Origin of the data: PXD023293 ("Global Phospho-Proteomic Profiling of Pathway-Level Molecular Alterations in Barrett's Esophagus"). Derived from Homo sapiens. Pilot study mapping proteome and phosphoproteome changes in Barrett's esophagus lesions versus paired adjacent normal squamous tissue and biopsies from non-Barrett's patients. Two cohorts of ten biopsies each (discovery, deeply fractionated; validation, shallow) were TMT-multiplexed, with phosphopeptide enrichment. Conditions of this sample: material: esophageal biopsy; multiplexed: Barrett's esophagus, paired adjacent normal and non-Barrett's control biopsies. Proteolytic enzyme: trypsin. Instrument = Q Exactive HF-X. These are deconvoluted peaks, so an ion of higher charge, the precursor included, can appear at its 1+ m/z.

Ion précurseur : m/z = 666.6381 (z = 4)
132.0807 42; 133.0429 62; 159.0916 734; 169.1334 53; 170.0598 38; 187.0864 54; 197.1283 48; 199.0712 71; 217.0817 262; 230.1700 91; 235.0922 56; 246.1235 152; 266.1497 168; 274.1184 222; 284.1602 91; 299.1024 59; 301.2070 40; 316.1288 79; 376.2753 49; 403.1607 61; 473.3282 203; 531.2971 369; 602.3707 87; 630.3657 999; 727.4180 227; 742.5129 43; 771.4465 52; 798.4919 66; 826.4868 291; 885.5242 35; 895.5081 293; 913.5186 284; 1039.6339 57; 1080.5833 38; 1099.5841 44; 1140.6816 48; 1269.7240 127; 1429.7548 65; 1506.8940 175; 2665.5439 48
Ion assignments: 133.0429 Imm-C(cam), 230.1700 cleaved tag, 742.5129 y4, 771.4465 b5, 1506.8940 y11
Candidates, best first:
1. [+229.1629]-LEALDC[+57.0215]ILPPTRPTDK[+229.1629]PLR (low, 60%)
2. something else (low, 40%)